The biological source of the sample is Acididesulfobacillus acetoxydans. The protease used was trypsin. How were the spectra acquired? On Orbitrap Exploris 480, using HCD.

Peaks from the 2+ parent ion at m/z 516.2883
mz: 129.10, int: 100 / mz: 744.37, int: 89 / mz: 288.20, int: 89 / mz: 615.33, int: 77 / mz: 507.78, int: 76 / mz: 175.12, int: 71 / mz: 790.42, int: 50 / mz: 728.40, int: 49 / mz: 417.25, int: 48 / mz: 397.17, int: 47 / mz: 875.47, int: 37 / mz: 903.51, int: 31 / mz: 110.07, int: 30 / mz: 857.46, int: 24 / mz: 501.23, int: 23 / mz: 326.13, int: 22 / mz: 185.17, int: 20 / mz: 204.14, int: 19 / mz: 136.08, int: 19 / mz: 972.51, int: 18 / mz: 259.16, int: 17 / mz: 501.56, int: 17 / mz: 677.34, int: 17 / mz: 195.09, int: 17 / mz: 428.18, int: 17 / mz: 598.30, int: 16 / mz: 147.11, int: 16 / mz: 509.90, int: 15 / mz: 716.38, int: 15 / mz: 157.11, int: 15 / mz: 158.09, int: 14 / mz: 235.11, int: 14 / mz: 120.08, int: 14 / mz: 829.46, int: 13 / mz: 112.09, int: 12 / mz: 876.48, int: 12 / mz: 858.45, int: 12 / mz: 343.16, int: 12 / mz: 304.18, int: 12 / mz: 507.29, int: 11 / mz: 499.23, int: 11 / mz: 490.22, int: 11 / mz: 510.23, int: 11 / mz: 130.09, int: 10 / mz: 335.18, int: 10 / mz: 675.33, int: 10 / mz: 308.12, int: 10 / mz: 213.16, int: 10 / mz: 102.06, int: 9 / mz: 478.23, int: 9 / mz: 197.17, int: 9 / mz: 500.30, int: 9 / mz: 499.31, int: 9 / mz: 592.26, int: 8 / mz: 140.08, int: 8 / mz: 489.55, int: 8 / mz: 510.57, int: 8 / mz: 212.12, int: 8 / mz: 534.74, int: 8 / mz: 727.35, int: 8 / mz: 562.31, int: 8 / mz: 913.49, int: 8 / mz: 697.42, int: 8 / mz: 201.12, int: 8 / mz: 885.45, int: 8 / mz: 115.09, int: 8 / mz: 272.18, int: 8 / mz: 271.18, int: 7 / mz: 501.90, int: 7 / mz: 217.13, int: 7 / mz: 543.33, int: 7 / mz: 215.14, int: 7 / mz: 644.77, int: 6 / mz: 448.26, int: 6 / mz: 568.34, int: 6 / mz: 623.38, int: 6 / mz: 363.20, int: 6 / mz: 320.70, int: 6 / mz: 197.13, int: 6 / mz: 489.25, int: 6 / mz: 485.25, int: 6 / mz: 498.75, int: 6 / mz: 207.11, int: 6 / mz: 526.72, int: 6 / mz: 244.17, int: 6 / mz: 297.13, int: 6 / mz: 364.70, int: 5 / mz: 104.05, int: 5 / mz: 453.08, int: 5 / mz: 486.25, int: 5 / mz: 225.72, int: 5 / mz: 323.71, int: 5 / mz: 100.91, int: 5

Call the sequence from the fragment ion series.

The precursor at m/z 516.2883 with charge 2+ has a neutral mass of 1030.562 Da.

y ladder (C-terminus first), start = water + proton (19.018):
y1 175.12: +156.10 = R
y2 288.20: +113.08 = L/I
y3 417.25: +129.05 = E
y? 728.40: +311.15 = a stretch of undetermined residues
y? 875.47: +147.07 = F
From the final y ion to the full peptide (MH+): 156.10 = R

b ions: N-terminus first, starting mass one proton (1.007):
b2 304.18: +303.17 = possibly F + R
b4 500.30: +196.12 = possibly P + V
b5 615.33: +115.03 = D
b6 744.37: +129.04 = E
b7 857.46: +113.09 = L/I
(MH+ - H2O) less the final b ion: 156.10 = R

The steps fix RF[196.12 Da]DELR, where a mass stands for residues that they leave open. L = Leu or Ile.

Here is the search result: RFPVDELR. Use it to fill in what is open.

The gap of 196.12 is PV, calculated 196.121.
Peptide mass: 1030.556 Da (calculated).

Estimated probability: 0.99
Interpreted peaks: 175.12 = y_1 +R, 288.20 = y_2 +L, 417.25 = y_3 +E, 728.40 = y_6 +PVD, 364.70 = y_6++, 875.47 = y_7 +F, 304.18 = b_2 +RF, 500.30 = b_4 +PV, 615.33 = b_5 +D, 744.37 = b_6 +E, 857.46 = b_7 +L, 157.11 = y_1-H2O, 158.09 = y_1-NH3, 271.18 = y_2-NH3, 858.45 = y_7-NH3, 598.30 = b_5-NH3, 727.35 = b_6-NH3, 716.38 = a_6, 829.46 = a_7, 507.29 = p-H2O++, 507.78 = p-NH3++, 102.06 = E immonium, 112.09 = R-NH3 immonium, 120.08 = F immonium
Probable second peptide in the scan: KLIDNLMGK, charge 2, m/z 516.30; its peaks: 147.11 = y_1, 204.14 = y_2, 335.18 = y_3, 448.26 = y_4, 562.31 = y_5, 677.34 = y_6, 790.42 = y_7, 903.51 = y_8